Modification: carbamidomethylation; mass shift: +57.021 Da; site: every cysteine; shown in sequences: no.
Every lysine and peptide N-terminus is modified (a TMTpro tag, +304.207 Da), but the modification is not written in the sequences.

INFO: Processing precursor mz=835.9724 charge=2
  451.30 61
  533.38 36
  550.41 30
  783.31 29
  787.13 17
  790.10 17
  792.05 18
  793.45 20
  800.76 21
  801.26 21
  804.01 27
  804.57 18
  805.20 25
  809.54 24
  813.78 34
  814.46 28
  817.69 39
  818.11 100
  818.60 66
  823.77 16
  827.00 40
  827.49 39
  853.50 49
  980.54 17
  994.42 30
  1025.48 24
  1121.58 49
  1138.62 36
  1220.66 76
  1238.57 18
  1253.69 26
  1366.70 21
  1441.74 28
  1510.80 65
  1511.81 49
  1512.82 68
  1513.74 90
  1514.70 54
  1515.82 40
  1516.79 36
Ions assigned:
* 451.30 = y1
* 533.38 = b2
* 550.41 = y2
* 818.60 = b5
* 827.00 = p-H2O²⁺
* 853.50 = y5
* 1025.48 = y7
* 1121.58 = b8
* 1138.62 = y8
* 1220.66 = b9
* 1253.69 = y9
Peptide: LDIGDSSEVK
Est. probability: 99%
Other contenders: n/a
Formula: C60[13C]14H125N13[15N]4O25 | Precursor error: -4.9 ppm | Intensity explained: 33% | Backbone bonds with an ion: 6 of 9 | From protein: VCBS repeat-containing protein (KY5_8032c, A0A291QMH7) | Protein positions: 164-173 | Protein's organism: Streptomyces formicae | Residues the ladder does not order: G4-D5, S6-E8

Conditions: Origin (species): Streptomyces formicae. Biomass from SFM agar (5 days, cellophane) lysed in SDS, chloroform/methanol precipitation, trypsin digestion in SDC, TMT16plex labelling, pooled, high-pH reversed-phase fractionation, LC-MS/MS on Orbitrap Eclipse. Experimental condition: material: whole-cell biomass; medium: SFM agar; time: 5 days growth. The digestion used trypsin. Fragmentation was carried out by CID, with Orbitrap Eclipse as the instrument. The fragment scans are low resolution (about ±0.5 m/z).